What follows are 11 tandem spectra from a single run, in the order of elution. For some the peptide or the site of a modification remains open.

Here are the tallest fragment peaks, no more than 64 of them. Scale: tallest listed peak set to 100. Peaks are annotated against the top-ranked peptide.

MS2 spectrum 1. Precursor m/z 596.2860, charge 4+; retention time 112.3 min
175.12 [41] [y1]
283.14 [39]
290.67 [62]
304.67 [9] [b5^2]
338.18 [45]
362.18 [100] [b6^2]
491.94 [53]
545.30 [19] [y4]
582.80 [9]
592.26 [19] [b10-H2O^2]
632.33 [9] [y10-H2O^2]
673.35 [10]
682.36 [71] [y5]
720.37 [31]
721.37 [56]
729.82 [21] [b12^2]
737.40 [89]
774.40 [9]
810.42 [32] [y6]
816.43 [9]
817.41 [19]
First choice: SNRLHDFDDTEQIQHQLER as its M+1 isotope
Conf.: 90%
Modifications: none | Cleavages seen: 7 of 18 | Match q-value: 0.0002 | Precursor neutral mass: 2381.115 Da (M+1 peak) | Order taken from the database: S1-H5, F7-Q12, Q16-E18

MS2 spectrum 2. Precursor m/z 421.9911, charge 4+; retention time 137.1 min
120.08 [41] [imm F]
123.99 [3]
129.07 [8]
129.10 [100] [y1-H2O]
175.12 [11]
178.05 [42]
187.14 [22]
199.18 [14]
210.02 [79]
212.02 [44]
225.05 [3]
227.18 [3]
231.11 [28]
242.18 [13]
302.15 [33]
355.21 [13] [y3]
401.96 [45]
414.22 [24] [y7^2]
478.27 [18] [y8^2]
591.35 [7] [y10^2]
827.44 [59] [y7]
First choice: NSSTLILKPFIDHAK as its M+1 isotope
Conf.: 90%
Modifications: none | Cleavages seen: 4 of 14 | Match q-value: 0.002 | Precursor neutral mass: 1683.935 Da (M+1 peak) | Order taken from the database: N1-L5, P9-D12, H13-K15

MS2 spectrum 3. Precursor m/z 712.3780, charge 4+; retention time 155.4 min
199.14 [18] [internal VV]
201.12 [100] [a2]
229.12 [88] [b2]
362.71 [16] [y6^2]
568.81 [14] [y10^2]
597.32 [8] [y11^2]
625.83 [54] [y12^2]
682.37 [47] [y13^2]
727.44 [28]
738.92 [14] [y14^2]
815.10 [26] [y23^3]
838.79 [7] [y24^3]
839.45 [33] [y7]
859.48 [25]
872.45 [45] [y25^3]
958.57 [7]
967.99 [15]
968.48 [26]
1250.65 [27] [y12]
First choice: VETATADALHC[+57.0215]VVIIGGPLSDHKGINR as its M+3 isotope
Conf.: 90%
Modifications: carbamidomethylation on C11 | Cleavages seen: 10 of 26 | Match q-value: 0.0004 | Precursor neutral mass: 2845.483 Da (M+3 peak) | Order taken from the database: V1-E2, T5-V13, P18-S20, H22-R27

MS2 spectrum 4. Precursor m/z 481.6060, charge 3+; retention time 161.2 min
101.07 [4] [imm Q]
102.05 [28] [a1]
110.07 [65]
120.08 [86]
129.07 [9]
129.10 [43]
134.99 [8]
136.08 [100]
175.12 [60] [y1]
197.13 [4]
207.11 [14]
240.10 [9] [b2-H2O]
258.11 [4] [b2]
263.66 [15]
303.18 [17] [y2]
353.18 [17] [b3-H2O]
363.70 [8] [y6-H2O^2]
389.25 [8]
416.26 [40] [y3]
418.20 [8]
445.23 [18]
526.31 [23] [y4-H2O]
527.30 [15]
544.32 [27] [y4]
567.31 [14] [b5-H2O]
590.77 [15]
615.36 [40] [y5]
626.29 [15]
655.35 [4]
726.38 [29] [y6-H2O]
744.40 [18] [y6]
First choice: EQLLTLEAQLQR as its M+1 isotope
Conf.: 99%
Modifications: none | Cleavages seen: 7 of 11 | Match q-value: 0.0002 | Precursor neutral mass: 1441.796 Da (M+1 peak) | Order taken from the database: E1-Q2, L3-L6

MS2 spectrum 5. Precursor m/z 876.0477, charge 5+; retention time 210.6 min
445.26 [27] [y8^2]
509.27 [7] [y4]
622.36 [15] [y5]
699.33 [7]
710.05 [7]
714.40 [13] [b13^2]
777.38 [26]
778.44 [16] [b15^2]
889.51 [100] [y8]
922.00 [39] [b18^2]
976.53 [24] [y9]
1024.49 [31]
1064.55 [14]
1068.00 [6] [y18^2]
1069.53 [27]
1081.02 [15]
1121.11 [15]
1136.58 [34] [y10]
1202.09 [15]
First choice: IHSTLKPGGYLFLGASEALNGLPDHYQMVQC[+57.0215]SPGIIYQAK as its M+2 isotope
Conf.: 35%
Also possible: IHSTLKPGGYLFLGASEALN[+0.9840]GLPDHYQMVQC[+57.0215]SPGIIYQAK as its M+1 isotope - 25%; something unlisted - 40%
Precursor neutral mass: 4375.202 Da (M+2 peak)

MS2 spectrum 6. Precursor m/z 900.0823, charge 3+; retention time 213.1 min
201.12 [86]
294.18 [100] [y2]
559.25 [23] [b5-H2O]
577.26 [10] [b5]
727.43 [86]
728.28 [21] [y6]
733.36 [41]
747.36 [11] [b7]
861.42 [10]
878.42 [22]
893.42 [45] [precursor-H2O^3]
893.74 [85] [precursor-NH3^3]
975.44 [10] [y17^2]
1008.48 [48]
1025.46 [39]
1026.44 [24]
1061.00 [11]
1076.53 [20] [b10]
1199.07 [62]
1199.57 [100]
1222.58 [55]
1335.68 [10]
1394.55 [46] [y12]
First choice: EGDKFAVLTDILGDEDHLGDM[+15.9949]DFK as its M+2 isotope
Conf.: 90%
Modifications: oxidation on M21 | Cleavages seen: 6 of 23 | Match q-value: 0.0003 | Precursor neutral mass: 2697.225 Da (M+2 peak) | Order taken from the database: E1-F5, A6-V7, L8-D10, G13-L18, G19-D22, F23-K24

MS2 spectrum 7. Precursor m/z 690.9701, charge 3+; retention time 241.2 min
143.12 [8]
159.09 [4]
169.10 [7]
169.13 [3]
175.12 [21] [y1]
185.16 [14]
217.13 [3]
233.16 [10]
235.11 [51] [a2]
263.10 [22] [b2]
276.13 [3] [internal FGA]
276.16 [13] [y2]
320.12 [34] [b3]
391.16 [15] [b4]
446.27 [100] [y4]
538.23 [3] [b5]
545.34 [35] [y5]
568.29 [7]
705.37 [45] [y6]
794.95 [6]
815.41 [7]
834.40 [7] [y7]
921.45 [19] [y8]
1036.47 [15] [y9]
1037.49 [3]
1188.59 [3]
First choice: DFGAFFDSFDSEC[+57.0215]VGITR as its M+1 isotope
Conf.: 99%
Modifications: carbamidomethylation on C13 | Cleavages seen: 12 of 17 | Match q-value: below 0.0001 | Precursor neutral mass: 2069.888 Da (M+1 peak) | Order taken from the database: D1-F2, F6-F9, G15-I16

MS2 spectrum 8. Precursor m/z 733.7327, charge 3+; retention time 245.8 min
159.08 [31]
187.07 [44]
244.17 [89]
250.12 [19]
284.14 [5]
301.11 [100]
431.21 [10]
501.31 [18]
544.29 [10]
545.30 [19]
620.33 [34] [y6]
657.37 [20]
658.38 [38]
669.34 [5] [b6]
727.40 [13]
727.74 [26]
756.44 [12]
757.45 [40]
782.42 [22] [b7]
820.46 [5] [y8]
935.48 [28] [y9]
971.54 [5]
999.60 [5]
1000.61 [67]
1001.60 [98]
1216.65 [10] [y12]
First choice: AHEIFALLSPALDSISTAVSR as its M+1 isotope
Conf.: 90%
Modifications: none | Cleavages seen: 6 of 20 | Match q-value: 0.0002 | Precursor neutral mass: 2198.176 Da (M+1 peak) | Order taken from the database: A1-A6, L8-S9, P10-L12, S14-I15, S16-R21

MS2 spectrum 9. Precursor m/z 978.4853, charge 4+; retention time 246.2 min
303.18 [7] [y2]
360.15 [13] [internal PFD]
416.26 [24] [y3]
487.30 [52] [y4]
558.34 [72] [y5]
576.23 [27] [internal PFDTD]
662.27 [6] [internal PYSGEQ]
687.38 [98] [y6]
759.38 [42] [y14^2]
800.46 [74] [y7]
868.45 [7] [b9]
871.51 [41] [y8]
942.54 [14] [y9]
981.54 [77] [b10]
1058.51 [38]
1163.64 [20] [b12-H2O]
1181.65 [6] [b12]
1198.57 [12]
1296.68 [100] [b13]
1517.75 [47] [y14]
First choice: SAISSLTHAISLDPYSGEQIGTYPFDTDAALEAALQR as its M+2 isotope
Conf.: 90%
Modifications: none | Cleavages seen: 13 of 36 | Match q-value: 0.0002 | Precursor neutral mass: 3909.912 Da (M+2 peak) | Order taken from the database: S1-A9, S11-L12, P14-Y23, P24-D28, Q36-R37

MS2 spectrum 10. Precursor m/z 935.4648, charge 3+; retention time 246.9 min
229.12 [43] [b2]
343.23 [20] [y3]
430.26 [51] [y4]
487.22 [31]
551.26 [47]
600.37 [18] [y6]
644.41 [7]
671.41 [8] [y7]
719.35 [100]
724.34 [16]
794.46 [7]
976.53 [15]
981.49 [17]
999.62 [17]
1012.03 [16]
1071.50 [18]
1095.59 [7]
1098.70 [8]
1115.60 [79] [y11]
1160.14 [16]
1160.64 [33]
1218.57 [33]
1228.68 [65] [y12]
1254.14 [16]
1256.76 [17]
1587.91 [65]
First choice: VEVEGEGC[+57.0215]NFQLNVISDELAGLSPVK as its M+1 isotope
Conf.: 85%
Also possible: something unlisted - 15%
Modifications: carbamidomethylation on C8 | Cleavages seen: 7 of 25 | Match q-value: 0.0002 | Precursor neutral mass: 2803.373 Da (M+1 peak) | Order taken from the database: V1-E2, V3-V14, S16-L19, G21-L22, P24-K26

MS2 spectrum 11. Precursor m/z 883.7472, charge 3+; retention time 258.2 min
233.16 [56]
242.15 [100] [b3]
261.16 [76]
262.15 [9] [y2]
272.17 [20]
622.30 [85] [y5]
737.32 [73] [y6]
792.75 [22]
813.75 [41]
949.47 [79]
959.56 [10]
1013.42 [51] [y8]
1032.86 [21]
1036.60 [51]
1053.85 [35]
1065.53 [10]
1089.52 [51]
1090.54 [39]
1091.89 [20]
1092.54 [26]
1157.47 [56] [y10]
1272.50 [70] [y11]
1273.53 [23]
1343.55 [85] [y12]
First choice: GALITTQYTGWLADGSEFDSSWSR as its M+1 isotope
Conf.: 90%
Modifications: none | Cleavages seen: 8 of 23 | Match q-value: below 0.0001 | Precursor neutral mass: 2648.220 Da (M+1 peak) | Order taken from the database: G1-L3, I4-L12, G15-S16, E17-F18, S20-W22, S23-R24

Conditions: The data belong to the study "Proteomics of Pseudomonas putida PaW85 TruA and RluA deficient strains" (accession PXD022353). The biological source of the sample is Pseudomonas putida KT2440. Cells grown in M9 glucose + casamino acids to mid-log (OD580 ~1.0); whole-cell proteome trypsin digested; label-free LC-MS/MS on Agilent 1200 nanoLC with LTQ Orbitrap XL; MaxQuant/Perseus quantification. Recorded for this sample: strain: PaW85 (KT2440 isogenic); material: whole cells; genotype: rluA deletion; medium: M9 glucose + casamino acids; time: mid-log phase. Proteolytic enzyme: trypsin. Mass spectrometer: LTQ Orbitrap XL.